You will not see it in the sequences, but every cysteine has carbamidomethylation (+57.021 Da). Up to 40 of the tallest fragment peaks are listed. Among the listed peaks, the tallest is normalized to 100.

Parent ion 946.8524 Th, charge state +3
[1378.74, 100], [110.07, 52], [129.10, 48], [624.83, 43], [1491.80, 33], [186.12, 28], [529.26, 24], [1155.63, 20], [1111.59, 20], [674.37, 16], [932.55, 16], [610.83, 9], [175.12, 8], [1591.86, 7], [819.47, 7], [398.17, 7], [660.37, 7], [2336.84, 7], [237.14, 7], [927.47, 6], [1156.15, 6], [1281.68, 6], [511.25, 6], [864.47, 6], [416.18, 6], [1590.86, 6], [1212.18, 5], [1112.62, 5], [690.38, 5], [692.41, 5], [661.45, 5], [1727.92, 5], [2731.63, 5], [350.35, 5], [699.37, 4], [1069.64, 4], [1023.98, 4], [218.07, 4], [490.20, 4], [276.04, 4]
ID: DDGKIGIVELAHVLPTEENFLLLFR
How sure: 90%
Runners-up: n/a
Mods: none; Precursor mass error: +0.9 ppm; Intensity explained: 74%; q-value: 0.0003; Source protein: Calbindin (CALB1, P05937); Protein positions: 69-93; Species: Homo sapiens; Residues whose order the peaks leave open: D1-K4, G6-I7, V8-E9, L10-A11, T16-F20, L21-F24
Assigned peaks:
110.07	Imm-H
175.12	y1
186.12	internal GK
398.17	b4-H2O
416.18	b4
511.25	b5-H2O
529.26	b5
624.83	b12++
661.45	y5
674.37	b13++
699.37	b7
864.47	y14++
927.47	b9
1111.59	b11
1155.63	y20++
1212.18	y21++
1281.68	y10
1378.74	y11
1491.80	y12
1590.86	y13
1591.86	y13 M+1
1727.92	y14

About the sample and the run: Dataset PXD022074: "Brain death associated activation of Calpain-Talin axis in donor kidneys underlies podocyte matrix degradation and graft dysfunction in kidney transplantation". The sample was taken from Homo sapiens. The study asks whether proteolytic degradation of podocyte cytoskeletal proteins in kidneys donated after brain death relates to post-transplant graft dysfunction. Pooled donor kidney biopsies from suboptimal and good outcome groups were separated by SDS-PAGE, and gel lanes were cut into slices for protein topography and migration analysis (PROTOMAP). Each pool was run in two aliquot lanes. Experimental condition: run type: fraction series; material: kidney cortex biopsy, pooled; fraction: gel slice 18. Proteins were proteolysed with trypsin. Spectrometer: Q Exactive HF.